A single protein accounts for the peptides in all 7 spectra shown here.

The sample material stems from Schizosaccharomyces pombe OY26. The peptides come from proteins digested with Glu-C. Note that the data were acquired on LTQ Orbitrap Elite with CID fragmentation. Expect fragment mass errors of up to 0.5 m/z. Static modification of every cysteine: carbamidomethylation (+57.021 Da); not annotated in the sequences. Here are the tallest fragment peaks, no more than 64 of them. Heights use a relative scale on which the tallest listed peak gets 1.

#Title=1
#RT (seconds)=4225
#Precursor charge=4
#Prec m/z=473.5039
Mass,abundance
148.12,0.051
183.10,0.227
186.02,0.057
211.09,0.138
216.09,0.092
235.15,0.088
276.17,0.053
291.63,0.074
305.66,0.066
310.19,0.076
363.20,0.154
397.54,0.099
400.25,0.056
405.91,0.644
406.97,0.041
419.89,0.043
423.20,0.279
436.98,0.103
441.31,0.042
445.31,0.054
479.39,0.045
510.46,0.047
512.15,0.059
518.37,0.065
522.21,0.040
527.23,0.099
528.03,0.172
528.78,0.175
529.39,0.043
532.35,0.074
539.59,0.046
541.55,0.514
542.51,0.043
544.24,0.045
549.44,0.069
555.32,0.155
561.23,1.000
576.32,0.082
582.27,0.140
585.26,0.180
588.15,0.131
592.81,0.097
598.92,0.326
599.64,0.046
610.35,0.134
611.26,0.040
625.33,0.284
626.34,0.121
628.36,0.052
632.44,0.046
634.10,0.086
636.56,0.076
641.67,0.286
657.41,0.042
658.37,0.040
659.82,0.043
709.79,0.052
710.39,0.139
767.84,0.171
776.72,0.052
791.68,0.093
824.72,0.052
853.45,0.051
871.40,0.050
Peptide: PIVYHLDKDGKYVSKE (0.99)
What each peak is: y1 (148.12), a2 (183.10), b2 (211.09), y2 (276.17), b3 (310.19), y3 (363.20), y7^2+ (405.91), b11^3+ (423.20), y9^2+ (527.23), b9^2+ (541.55), y14^3+ (561.23), b15^3+ or a5 (582.27), y10^2+ (585.26), y15^3+ (598.92), b5 (610.35), b5 13C (611.26), y5 (625.33), y5 13C (626.34), b11^2+ (634.10), y11^2+ (641.67), y13^2+ (791.68)

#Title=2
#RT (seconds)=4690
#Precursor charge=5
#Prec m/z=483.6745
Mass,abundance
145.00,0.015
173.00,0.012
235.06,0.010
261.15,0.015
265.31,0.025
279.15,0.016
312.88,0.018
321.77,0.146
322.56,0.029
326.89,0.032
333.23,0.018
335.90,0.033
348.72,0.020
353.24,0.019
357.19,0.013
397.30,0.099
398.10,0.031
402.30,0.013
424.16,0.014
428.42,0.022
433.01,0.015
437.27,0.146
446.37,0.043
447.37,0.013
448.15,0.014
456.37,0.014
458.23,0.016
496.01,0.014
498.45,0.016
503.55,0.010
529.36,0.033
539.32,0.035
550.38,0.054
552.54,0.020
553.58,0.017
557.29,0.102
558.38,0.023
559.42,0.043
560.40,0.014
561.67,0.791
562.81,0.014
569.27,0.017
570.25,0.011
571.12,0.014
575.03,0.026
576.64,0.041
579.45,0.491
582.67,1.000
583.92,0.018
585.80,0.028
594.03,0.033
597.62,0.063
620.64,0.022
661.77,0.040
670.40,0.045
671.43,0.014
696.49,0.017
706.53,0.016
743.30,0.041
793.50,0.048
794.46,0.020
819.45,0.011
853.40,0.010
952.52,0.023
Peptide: TAERVLPYYKSTIVPHILKGE (0.99)
What each peak is: b6^2+ (335.90), y6^2+ (348.72), y7^2+ (397.30), b11^3+ (437.27), y4 (446.37), y4 13C (447.37), a5 (529.36), b5-H2O (539.32), b5 (557.29), b5 13C (558.38), y5 (559.42), y5 13C (560.40), y15^3+ (582.67), y11^2+ (597.62), b6 (670.40), b6 13C (671.43), y7 (793.50), y7 13C (794.46)

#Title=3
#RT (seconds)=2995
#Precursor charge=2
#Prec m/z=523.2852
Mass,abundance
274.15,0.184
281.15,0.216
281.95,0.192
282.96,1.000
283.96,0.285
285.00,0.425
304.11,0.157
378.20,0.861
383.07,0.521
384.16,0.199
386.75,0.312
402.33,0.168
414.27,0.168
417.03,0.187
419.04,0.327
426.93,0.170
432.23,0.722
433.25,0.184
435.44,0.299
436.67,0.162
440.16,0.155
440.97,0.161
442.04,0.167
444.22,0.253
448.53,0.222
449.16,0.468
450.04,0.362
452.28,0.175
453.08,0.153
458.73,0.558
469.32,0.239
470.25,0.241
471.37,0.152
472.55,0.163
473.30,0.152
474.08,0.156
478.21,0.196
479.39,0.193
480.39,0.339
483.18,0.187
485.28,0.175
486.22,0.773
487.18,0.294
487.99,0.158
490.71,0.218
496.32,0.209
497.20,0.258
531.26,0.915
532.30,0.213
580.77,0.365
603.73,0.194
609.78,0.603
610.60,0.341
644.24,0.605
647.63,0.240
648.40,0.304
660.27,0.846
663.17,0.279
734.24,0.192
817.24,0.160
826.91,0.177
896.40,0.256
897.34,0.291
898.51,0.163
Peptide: TGDQIVKRE (0.99)
What each peak is: b3 (274.15), y2 (304.11), y6^2+ (386.75), y3 (432.23), y3 13C (433.25), y7^2+ (444.22), b5-H2O (497.20), y4 (531.26), y4 13C (532.30), y5 (644.24)

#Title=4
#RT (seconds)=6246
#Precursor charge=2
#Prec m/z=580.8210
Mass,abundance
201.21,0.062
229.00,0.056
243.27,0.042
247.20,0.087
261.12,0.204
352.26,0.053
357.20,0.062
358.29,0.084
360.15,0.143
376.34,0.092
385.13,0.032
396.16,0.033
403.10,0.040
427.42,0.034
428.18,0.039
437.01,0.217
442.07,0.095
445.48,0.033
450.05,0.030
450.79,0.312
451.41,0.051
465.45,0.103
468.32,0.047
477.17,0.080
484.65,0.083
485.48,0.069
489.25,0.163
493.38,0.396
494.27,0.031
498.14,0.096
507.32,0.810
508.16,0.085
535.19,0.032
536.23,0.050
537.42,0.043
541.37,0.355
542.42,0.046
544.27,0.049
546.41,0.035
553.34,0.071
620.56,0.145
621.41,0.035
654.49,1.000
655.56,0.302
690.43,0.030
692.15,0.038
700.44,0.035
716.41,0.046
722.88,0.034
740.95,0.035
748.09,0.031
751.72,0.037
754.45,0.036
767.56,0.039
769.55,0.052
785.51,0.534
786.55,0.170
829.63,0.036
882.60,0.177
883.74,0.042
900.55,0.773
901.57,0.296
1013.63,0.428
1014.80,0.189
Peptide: SLRALIMDLE (0.99)
What each peak is: b2 (201.21), y2-H2O (243.27), y2 (261.12), b3 (357.20), y3 (376.34), b4 (428.18), b8^2+ (450.79), y4-H2O (489.25), y4 (507.32), y4 13C (508.16), b5 (541.37), b5 13C (542.42), b6 (654.49), b6 13C (655.56), b7-H2O (767.56), b7 (785.51), b7 13C (786.55), b8-H2O (882.60), b8-H2O 13C (883.74), b8 (900.55), b8 13C (901.57), b9 (1013.63), b9 13C (1014.80)

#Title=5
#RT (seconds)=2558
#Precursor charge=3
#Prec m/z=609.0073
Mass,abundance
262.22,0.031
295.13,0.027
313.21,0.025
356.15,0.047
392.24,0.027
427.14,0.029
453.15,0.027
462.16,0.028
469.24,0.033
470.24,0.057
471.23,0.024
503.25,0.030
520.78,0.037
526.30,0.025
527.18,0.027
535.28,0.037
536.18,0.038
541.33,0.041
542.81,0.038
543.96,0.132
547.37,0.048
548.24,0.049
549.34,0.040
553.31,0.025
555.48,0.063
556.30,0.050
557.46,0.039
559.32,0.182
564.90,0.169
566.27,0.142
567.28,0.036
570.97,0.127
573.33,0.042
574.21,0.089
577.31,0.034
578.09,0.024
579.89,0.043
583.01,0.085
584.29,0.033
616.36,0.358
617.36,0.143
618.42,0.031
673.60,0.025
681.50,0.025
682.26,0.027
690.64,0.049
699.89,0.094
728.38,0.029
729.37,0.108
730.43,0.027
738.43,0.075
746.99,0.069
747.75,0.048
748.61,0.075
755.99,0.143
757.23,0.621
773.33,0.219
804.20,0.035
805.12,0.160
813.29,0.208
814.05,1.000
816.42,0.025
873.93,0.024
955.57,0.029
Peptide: AKLGGERLKSRGYKFD (0.99)
What each peak is: b3 (313.21), b5 (427.14), b15^3+ (564.90), y11^2+ or b13-H2O^2+ (699.89), y12^2+ (728.38), y13^2+ (757.23), b14^2+ (773.33), y14^2+ (813.29)

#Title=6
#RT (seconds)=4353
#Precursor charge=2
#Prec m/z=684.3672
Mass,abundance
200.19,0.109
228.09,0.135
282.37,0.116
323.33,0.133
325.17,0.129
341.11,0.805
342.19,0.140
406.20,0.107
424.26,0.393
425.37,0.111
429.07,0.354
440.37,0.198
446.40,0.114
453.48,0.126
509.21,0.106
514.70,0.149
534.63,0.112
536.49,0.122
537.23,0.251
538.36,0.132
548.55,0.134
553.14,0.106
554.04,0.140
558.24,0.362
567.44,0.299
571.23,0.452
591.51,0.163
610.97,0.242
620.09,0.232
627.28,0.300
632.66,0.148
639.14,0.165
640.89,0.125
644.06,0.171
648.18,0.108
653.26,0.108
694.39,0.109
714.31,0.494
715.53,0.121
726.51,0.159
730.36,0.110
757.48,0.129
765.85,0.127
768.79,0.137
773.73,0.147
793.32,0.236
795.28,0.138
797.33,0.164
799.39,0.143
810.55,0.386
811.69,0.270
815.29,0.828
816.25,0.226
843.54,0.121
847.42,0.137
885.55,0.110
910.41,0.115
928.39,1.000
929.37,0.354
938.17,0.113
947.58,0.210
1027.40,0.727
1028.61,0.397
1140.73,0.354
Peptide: NLLVLTRHGESE (0.99)
What each peak is: a2 (200.19), b2 (228.09), b3-H2O (323.33), b3 (341.11), b4 (440.37), b5-NH3 (536.49), y5 (558.24), y10^2+ (571.23), y11^2+ (627.28), y6 (714.31), y7-H2O (797.33), b7 (810.55), y7 (815.29), y7 13C (816.25), y8-H2O (910.41), y8 (928.39), y8 13C (929.37), b8 (947.58), y9 (1027.40), y10 (1140.73)

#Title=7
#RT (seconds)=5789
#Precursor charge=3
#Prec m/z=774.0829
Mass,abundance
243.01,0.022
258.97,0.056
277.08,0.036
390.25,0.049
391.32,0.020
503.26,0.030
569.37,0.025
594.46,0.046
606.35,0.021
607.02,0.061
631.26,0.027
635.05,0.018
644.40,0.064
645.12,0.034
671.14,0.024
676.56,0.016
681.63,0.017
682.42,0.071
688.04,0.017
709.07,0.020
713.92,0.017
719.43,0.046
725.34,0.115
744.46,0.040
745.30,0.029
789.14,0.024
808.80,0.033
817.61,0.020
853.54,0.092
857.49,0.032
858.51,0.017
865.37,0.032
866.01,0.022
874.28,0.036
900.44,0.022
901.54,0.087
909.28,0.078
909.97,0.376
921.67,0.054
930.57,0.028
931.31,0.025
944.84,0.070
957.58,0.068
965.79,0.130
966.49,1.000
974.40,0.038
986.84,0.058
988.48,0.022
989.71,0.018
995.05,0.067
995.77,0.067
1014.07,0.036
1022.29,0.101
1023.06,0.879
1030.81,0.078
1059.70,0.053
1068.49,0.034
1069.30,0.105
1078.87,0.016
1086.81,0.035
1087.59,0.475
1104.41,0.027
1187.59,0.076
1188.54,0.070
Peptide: IAFTSALQRAQKTCQIILEE (0.99)
What each peak is: y2 (277.08), y3 (390.25), y4 (503.26), b11^2+ (594.46), y10^2+ (631.26), b13^2+ (709.07), b19^3+ (725.34), y6 (744.46), b14^2+ (789.14), y14^2+ (865.37), b16^2+ (909.97), b17^2+ (966.49), y17^2+ (995.05), b18^2+ (1023.06), y18^2+ (1068.49), b19^2+ (1087.59), b11 (1187.59), b11 13C (1188.54)

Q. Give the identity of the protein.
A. Phosphoglycerate mutase (gpm1, P36623).

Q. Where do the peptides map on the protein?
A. NLLVLTRHGESE (8-19), AKLGGERLKSRGYKFD (42-57), IAFTSALQRAQKTCQIILEE (58-77), TAERVLPYYKSTIVPHILKGE (136-156), SLRALIMDLE (166-175), TGDQIVKRE (178-186), PIVYHLDKDGKYVSKE (192-207).

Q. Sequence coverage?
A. 49% coverage, from 104 of 211 residues.